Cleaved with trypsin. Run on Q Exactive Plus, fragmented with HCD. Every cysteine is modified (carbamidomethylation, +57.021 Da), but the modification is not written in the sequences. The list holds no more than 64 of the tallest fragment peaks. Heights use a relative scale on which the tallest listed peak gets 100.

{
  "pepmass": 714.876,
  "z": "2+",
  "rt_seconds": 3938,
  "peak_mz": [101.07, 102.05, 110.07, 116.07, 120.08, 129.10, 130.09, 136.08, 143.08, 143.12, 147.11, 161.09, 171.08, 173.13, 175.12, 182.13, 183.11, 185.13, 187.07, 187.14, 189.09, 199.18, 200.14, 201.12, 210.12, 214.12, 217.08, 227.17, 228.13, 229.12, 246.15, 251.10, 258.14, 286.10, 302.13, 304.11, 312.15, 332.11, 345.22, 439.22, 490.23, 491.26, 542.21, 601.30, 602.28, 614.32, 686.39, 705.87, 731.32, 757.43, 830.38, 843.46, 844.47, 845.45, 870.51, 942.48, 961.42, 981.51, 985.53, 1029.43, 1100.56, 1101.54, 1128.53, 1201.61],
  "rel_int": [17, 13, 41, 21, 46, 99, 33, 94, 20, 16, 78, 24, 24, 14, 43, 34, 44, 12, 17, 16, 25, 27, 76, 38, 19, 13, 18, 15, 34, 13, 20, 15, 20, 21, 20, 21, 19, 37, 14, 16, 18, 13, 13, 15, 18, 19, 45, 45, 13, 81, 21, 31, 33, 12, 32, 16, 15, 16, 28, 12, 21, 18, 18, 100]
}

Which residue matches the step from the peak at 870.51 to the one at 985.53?
Subtraction gives 115.02, which matches the residue mass of aspartate (D) (115.03).

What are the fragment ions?
y1 +R 175.12; y2 +A 246.15; y3 +V 345.22; y6 +NQV 686.39; y7 +A 757.43; y8 +I 870.51; y9 +D 985.53; y10 +D 1100.56; y11 +T 1201.61; y11^2 601.30; b2 +QV 228.13; b2-H2O 210.12; b3-NH3 312.15; b5-NH3 542.21; a1 101.07; a2 200.14; prec-H2O^2 705.87; int TDD 332.11

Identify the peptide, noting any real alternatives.
1. QVTDDIANQVVAR: near certain

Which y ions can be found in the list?
y1, y2, y3, y6, y7, y8, y9, y10 and y11.

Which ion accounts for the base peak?
The identity of the m/z 1201.61 peak is y11: the last 11 residues (TDDIANQVVAR), charge 1+.